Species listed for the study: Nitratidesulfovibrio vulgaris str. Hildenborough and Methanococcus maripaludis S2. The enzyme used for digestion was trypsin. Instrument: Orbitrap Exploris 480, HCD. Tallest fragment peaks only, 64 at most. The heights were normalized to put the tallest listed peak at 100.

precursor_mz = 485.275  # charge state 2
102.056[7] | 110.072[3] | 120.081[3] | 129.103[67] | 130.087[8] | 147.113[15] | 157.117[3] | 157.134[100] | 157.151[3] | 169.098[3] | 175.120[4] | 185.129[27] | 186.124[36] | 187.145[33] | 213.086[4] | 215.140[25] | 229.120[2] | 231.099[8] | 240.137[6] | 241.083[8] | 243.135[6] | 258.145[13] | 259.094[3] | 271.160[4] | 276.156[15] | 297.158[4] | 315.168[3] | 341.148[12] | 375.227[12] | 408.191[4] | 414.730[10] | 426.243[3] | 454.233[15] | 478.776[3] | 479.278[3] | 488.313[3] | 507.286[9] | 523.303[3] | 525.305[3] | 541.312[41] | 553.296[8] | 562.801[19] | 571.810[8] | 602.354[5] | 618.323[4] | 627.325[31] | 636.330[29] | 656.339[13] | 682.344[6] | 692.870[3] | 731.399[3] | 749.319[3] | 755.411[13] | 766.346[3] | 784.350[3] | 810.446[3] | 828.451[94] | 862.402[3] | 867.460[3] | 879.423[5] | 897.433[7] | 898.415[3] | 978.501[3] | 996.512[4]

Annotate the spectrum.
175.120 (y1+), 187.145 (a2+), 215.140 (b2+), 271.160 (y5++), 426.243 (y4-H2O+), 523.303 (y5-H2O+), 541.312 (y5+), 656.339 (y6+), 755.411 (y7+)

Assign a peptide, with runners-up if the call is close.
TLVDPTPAR (very high, 99%)
Probably mixed in: ALEEGKPENIVEK/3 at m/z 485.93, with 147.113 (y1+), 185.129 (b2+), 276.156 (y2+), 375.227 (y3+), 488.313 (y4+), 602.354 (y5+), 731.399 (y6+), 828.451 (y7+)